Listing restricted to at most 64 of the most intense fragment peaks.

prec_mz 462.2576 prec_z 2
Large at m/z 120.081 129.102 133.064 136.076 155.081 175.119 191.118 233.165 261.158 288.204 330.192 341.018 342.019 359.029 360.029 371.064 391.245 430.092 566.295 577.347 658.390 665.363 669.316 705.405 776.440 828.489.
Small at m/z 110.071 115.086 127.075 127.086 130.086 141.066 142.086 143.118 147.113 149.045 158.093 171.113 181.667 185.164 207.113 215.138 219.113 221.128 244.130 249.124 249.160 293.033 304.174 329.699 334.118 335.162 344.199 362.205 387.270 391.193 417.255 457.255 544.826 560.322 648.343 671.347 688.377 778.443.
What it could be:
1. FAQW(kyn)VIR [90%]
Modified residues: oxidation to kynurenine on W4
Molecular formula: C44H66N12O10
Explained intensity: 27%
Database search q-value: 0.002
Organism: Mycobacterium tuberculosis
Residues the ladder does not order: none
What each peak is: {"120.08": "imm. F", "175.12": "y_1+", "705.41": "y_5+", "577.35": "y_4+", "776.44": "y_6+", "191.12": "a_2+", "288.20": "y_2+", "387.27": "y_3+", "560.32": "y_4-NH3+", "688.38": "y_5-NH3+", "158.09": "y_1-NH3+", "219.11": "b_2+"}

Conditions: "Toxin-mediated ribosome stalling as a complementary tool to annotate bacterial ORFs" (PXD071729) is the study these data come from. This sample is of Mycobacterium tuberculosis H37Rv origin. Enzymatic digestion was performed using trypsin. The instrument used was Orbitrap Eclipse.